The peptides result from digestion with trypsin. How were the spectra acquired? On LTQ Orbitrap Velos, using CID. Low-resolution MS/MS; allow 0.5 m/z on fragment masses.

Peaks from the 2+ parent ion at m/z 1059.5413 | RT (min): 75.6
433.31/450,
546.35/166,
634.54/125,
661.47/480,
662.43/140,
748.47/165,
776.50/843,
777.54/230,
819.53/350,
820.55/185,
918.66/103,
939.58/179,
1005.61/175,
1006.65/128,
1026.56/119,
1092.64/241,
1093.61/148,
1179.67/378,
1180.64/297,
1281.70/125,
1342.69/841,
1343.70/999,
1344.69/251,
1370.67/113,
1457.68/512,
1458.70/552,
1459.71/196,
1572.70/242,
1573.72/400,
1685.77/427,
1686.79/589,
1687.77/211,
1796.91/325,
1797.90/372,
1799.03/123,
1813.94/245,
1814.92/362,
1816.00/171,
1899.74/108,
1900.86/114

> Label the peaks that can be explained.
y5	634.54
y6	748.47
y7	819.53
y8	918.66
y9	1005.61
y10	1092.64
y11	1179.67
y12	1342.69
y13	1457.68
y14	1572.70
y15	1685.77
b1	433.31
b2	546.35
b3	661.47
b4	776.50
b5	939.58
b6	1026.56
b10	1370.67
b9-H2O	1281.70
b3 iso1	662.43
b4 iso1	777.54
y7 iso1	820.55
y9 iso1	1006.65
y10 iso1	1093.61
y11 iso1	1180.64
y13 iso1	1458.70

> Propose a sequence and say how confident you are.
1. [iTRAQ8plex]-QLDDYSSSVANFLQAR [near certain, 99%]

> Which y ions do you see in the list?
y5, y6, y7, y8, y9, y10, y11, y12, y13, y14 and y15.

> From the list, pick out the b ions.
b1, b2, b3, b4, b5, b6 and b10.